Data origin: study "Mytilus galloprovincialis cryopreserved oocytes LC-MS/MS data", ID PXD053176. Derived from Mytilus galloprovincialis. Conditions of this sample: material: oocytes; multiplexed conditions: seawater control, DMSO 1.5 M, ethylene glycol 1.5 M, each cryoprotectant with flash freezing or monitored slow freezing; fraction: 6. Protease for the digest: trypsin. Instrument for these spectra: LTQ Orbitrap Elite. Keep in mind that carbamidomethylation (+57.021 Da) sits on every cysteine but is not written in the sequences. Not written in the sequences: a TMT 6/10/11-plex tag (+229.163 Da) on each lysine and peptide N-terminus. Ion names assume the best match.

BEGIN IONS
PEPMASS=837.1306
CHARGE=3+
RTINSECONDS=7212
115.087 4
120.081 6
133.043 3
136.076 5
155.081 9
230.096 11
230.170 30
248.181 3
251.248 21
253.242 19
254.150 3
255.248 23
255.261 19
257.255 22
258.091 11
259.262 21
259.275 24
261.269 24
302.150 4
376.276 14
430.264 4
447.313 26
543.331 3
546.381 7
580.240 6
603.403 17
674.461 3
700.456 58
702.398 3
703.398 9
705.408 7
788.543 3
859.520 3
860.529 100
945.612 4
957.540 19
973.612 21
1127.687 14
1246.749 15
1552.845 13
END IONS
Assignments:
  376.276 y1 +K
  447.313 y2 +A
  546.381 y3 +V
  603.403 y4 +G
  700.456 y5 +P
  957.540 y7 +PC
  674.461 b2 +SK
  860.529 b4 +AD
  973.612 b5 +I
  1127.687 b7 +PG
  1552.845 b10 +FYD
  945.612 a5
  155.081 int PG
  230.096 int PC-CO
  254.150 int PGV
  258.091 int PC
  302.150 int PGF
  580.240 int PGFYD
  120.081 Imm-F
  133.043 Imm-C(cam)
  136.076 Imm-Y
  230.170 whole tag
Likeliest peptide: SKADIPGFYDPCPGVAK (prob. 0.99)
Modified residues: only the fixed ones
Elemental formula: C106[13C]12H184N23[15N]3O31S
Precursor error: +1.8 ppm
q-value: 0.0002
Organism: Mytilus galloprovincialis
Residues the ladder does not order: S1-K2, A3-D4, P6-G7, F8-D10, P11-C12